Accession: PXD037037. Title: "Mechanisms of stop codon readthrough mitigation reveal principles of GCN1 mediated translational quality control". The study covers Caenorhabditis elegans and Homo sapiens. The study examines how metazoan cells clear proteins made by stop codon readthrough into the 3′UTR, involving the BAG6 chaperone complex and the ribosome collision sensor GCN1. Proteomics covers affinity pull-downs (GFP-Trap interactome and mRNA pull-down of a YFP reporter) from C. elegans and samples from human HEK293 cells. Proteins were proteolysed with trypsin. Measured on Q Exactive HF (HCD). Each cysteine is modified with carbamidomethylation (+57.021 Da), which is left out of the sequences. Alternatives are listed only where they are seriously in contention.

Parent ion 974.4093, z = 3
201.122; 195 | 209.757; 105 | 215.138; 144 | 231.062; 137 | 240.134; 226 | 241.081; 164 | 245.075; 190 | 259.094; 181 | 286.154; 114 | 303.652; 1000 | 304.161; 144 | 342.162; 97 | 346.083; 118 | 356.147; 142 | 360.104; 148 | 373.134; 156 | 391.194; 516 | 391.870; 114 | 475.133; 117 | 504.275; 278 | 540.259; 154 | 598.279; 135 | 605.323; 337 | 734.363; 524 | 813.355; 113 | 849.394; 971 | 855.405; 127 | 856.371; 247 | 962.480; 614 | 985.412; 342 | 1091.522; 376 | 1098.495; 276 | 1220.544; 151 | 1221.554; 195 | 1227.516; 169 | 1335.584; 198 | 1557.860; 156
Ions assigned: 304.161 y2, 391.194 y3, 504.275 y4, 605.323 y5, 734.363 y6, 849.394 y7, 962.480 y8, 1091.522 y9, 1220.544 y10, 1335.584 y11, 373.134 b4, 598.279 b6, 856.371 b8, 985.412 b9, 1098.495 b10, 1227.516 b11, 286.154 y2-H2O, 201.122 internal LS, 215.138 internal TL, 231.062 internal DD, 241.081 internal EE-H2O, 245.075 internal ED, 259.094 internal EE, 356.147 internal PEE, 360.104 internal EDD, 475.133 internal EDDD, 1221.554 y10 iso1
Top hit: GDAEKPEEELEEDDDEELDETLSER - 0.99
Monoisotopic mass: 2920.2105 Da; Precursor mass error: -1.5 ppm; Explained intensity: 76%; Bond coverage: 16 of 24; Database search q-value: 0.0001; From protein: Mitochondrial import receptor subunit TOM22 homolog (TOMM22, Q9NS69); Residues: 23-47; Taxon: Homo sapiens; Measured neutral mass: 2920.206 Da; Stretches of unproven order: G1-E4, K5-P6, E12-D14, E24-R25